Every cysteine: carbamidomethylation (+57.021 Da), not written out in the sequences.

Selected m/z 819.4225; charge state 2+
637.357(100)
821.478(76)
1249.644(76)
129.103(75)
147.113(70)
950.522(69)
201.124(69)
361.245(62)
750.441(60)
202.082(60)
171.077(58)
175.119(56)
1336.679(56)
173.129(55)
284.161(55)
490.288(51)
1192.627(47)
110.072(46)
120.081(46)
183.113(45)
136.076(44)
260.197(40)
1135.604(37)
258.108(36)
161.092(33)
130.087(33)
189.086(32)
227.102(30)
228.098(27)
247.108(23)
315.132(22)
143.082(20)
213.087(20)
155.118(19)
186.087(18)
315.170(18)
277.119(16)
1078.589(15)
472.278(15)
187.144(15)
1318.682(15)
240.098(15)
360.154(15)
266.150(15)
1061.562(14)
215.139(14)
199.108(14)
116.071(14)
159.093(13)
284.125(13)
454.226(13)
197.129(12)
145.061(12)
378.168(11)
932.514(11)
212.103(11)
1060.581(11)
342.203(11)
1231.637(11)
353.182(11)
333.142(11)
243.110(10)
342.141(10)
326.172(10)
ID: ISTSGGGQEALFETLK
How sure: 0.99
Theoretical neutral mass: 1636.8308 Da
Precursor error: -0.2 ppm
Bond coverage: 14 of 15
Taxon: Spodoptera frugiperda
Precursor neutral mass: 1636.830 Da
Residues whose order the peaks leave open: I1-S2
What each peak is: 147.113 is y1; 260.197 is y2; 361.245 is y3; 490.288 is y4; 637.357 is y5; 750.441 is y6; 821.478 is y7; 950.522 is y8; 1078.589 is y9; 1135.604 is y10; 1192.627 is y11; 1249.644 is y12; 1336.679 is y13; 201.124 is b2; 129.103 is y1-H2O; 130.087 is y1-NH3; 472.278 is y4-H2O; 932.514 is y8-H2O; 1061.562 is y9-NH3; 1231.637 is y12-H2O; 183.113 is b2-H2O; 284.161 is b3-H2O; 173.129 is a2; 145.061 is int. SG; 161.092 is int. ST-CO; 171.077 is int. ST-H2O; 186.087 is int. GQ; 187.144 is int. TL-CO; 189.086 is int. ST; 197.129 is int. TL-H2O; 202.082 is int. SGG; 215.139 is int. TL; 240.098 is int. QE-H2O; 243.110 is int. GGQ; 258.108 is int. QE; 277.119 is int. FE; 315.132 is int. GQE; 333.142 is int. STSG; 360.154 is int. FET-H2O; 378.168 is int. FET; 120.081 is Imm-F

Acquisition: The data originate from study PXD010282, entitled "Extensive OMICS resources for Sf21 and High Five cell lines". Species listed for the study: Spodoptera frugiperda and Trichoplusia ni. Sample conditions: strain: Sf21; material: cells; extract: tryptic peptides, high pH reversed-phase prefractionated; method: MaxQuant Andromeda peak list, HCD FTMS. Digested with trypsin. Fragments with a clear isotope pattern were recalculated as singly charged ions.